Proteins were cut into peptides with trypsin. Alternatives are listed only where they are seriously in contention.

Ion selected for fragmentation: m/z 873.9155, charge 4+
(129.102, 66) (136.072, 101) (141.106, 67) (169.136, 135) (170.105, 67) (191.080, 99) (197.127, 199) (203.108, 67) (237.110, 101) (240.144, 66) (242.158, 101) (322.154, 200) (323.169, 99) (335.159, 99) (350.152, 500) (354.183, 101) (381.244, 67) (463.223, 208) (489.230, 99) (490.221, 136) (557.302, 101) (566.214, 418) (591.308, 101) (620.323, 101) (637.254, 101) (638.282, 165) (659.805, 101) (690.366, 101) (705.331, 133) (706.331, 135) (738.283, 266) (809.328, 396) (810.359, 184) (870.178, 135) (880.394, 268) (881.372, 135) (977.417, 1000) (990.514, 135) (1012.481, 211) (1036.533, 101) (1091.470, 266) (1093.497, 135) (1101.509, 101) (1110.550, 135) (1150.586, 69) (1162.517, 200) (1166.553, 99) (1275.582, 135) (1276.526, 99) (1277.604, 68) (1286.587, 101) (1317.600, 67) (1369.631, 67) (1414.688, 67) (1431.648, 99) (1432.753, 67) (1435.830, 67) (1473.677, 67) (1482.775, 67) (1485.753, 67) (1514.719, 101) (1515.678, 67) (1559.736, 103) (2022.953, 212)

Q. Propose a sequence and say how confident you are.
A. YWLQNPGELQRPSFSAM(ox)PVLANPAATAAC(cam)C(cam)R (high, 95%)

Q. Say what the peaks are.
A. 136.07 [a1], 169.14 [PV-CO internal], 197.13 [PV internal], 322.15 [a2], 335.16 [y2], 350.15 [b2], 381.24 [PVLA internal], 463.22 [b3], 489.23 [y9++], 490.22 [PSFSA internal], 566.21 [y4], 591.31 [b4], 637.25 [y5], 638.28 [y12++], 705.33 [b5], 738.28 [y6], 809.33 [y7], 880.39 [y8], 977.42 [y9], 1091.47 [y10], 1101.51 [b9], 1110.55 [y30+++], 1162.52 [y11], 1275.58 [y12], 1317.60 [y24++], 1369.63 [b25-NH3++], 1482.78 [b12], 1515.68 [y28++]

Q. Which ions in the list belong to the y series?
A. y2, y4, y5, y6, y7, y8, y9, y10, y11, y12, y24, y28 and y30.